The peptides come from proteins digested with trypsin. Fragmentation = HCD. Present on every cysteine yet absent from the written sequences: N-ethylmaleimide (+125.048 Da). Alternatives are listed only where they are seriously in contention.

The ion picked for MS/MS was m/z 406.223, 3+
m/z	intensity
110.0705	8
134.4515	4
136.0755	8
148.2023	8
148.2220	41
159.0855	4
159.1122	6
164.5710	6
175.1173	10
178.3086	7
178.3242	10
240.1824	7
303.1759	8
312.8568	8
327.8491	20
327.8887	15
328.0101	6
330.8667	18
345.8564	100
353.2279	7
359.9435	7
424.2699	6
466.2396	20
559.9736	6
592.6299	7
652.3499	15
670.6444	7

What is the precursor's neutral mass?
That works out to 1215.647 Da: (m/z − 1.00728) × 3.

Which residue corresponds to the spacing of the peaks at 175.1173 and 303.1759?
The two peaks differ by 128.0586; this matches glutamine (Q), residue mass 128.0586.

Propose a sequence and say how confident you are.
{"RPVAGGNVYQR": "99%"}

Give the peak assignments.
175.1173 (y1 +R), 303.1759 (y2 +Q), 466.2396 (y3 +Y), 353.2279 (b3 +RPV), 652.3499 (b7), 136.0755 (imm(Y))